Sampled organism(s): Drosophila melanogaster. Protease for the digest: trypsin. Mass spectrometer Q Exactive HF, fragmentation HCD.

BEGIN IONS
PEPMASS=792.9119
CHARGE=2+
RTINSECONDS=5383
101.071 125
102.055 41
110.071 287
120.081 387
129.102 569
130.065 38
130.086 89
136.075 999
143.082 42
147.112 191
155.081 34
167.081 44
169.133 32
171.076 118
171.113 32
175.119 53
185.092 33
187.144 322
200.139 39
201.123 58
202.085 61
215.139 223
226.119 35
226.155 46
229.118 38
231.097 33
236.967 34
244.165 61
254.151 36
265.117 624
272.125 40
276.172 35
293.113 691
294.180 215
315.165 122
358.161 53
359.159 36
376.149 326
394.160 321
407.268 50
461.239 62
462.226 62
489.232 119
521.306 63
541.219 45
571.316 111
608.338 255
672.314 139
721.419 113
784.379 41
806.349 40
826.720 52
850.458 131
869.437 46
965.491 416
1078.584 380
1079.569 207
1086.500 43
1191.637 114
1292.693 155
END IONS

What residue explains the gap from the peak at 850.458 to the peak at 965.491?
The interval measures 115.033 and matches aspartate (D), residue mass 115.027.

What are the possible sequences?
YETLLDELSNIFK, 99%

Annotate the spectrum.
102.055 [immonium E] | 120.081 [immonium F] | 129.102 [y1-H2O] | 130.086 [y1-NH3] | 136.075 [immonium Y] | 147.112 [y1] | 187.144 [TL-CO internal] | 201.123 [LS internal] | 215.139 [TL internal] | 229.118 [LD internal] | 231.097 [ET internal] | 265.117 [a2] | 276.172 [y2-H2O] | 293.113 [b2] | 294.180 [y2] | 315.165 [LSN internal] | 358.161 [LDE internal] | 376.149 [b3-H2O] | 394.160 [b3] | 407.268 [y3] | 489.232 [b4-H2O] | 521.306 [y4] | 608.338 [y5] | 721.419 [y6] | 850.458 [y7] | 965.491 [y8] | 1078.584 [y9] | 1292.693 [y11]

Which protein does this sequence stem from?
AMP deaminase (AMPdeam, X2JEY5), residues 773 to 785 (other genes whose proteins hold it: 1).

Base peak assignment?
Peak m/z 136.075 -> immonium Y: the immonium ion of tyrosine.